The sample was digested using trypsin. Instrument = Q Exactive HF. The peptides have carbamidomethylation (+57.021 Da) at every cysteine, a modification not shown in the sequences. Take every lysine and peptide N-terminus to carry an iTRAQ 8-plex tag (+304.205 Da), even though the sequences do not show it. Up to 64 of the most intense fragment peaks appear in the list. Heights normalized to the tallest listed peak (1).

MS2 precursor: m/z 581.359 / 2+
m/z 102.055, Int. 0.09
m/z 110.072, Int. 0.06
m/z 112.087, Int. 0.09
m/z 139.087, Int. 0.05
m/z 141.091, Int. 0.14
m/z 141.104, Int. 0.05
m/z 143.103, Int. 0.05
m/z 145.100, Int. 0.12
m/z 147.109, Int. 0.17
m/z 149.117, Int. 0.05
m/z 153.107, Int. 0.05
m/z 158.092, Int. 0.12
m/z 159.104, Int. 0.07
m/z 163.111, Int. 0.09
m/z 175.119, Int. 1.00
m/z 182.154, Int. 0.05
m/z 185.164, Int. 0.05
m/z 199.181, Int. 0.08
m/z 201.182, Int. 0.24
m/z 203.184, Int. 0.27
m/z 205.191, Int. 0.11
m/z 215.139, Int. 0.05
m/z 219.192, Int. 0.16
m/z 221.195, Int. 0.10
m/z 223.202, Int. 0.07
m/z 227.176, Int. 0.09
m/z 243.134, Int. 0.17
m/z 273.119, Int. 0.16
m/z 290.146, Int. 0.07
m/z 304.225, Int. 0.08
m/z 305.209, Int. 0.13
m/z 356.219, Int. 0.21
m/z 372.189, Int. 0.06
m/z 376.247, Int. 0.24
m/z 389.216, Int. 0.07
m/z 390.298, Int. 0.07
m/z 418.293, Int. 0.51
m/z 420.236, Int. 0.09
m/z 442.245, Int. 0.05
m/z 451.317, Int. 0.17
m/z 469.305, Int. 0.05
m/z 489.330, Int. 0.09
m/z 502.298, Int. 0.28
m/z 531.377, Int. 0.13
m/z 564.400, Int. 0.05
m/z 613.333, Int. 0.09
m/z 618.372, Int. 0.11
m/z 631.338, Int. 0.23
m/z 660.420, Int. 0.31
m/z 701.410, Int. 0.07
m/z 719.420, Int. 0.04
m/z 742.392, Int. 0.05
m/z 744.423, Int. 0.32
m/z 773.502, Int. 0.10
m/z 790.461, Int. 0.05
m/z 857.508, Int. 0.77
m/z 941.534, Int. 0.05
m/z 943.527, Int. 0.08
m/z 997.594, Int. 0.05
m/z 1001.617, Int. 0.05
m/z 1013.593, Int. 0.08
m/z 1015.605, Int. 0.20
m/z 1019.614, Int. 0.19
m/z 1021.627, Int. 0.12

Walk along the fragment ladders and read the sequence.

The precursor ion (m/z 581.359, charge 2+) has a neutral mass of 1160.703 Da.

Series: y; read from: C-terminus; start: water plus a proton (19.018):
y1 175.119: +156.101 = R
y2 290.146: +115.027 = D
y3 389.216: +99.070 = V
y4 502.298: +113.082 = L/I
y5 631.338: +129.040 = E
y6 744.423: +113.085 = L/I
Remaining mass between the last y ion and MH+: 417.29 = L/I with the terminal +304.21

b ions read from the N-terminal end; the starting point is a proton (1.007):
b1 418.293: +417.286 = L/I with the terminal +304.21
b2 531.377: +113.084 = L/I
b3 660.420: +129.043 = E
b4 773.502: +113.082 = L/I
Gap between the last b ion and the whole peptide (MH+, less water): 370.20 = a gap (residues unknown)

Match = LIELVDR, mass (calc.) = 1160.707 Da. These steps cannot tell L from I.

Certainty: 99%
Identified fragments: 102.055 -> E immonium, 112.087 -> R-NH3 immonium, 158.092 -> y1-NH3, 175.119 -> y1, 273.119 -> y2-NH3, 290.146 -> y2, 305.209 -> cleaved tag, 356.219 -> int IEL, 372.189 -> y3-NH3, 389.216 -> y3, 390.298 -> a1, 418.293 -> b1, 502.298 -> y4, 531.377 -> b2, 613.333 -> y5-H2O, 631.338 -> y5, 660.420 -> b3, 744.423 -> y6, 773.502 -> b4